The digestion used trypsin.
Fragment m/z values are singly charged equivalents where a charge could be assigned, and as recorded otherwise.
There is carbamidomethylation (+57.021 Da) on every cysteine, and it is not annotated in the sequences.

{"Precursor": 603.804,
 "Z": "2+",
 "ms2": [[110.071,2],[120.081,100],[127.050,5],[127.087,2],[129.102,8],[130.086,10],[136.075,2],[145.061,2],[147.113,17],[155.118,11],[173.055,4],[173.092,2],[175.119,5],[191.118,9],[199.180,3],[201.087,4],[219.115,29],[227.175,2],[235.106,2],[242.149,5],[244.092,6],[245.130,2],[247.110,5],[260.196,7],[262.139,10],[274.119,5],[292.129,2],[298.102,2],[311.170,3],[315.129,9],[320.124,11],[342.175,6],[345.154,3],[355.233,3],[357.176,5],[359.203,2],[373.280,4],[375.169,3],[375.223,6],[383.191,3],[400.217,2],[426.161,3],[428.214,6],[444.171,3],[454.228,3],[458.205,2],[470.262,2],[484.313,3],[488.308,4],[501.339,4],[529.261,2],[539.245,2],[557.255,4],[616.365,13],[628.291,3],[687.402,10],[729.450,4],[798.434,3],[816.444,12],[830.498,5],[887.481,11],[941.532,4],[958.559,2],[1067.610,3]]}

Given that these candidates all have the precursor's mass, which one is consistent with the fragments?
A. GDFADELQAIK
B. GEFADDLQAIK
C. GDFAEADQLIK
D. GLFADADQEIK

Option C.

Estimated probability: 0.99
Interpreted peaks: 120.081: F immonium, 129.102: y1-H2O, 130.086: y1-NH3, 145.061: a2, 147.113: y1, 173.055: b2, 173.092: int AE-CO, 199.180: int LI-CO, 201.087: int AE, 227.175: int LI, 242.149: int QL, 244.092: int DQ, 260.196: y2, 292.129: a3, 315.129: int ADQ, 320.124: b3, 355.233: int QLI, 357.176: int DQL, 373.280: y3, 428.214: int ADQL, 444.171: int EADQ, 470.262: int DQLI, 484.313: y4-NH3, 501.339: y4, 616.365: y5, 687.402: y6, 798.434: y7-H2O, 816.444: y7, 887.481: y8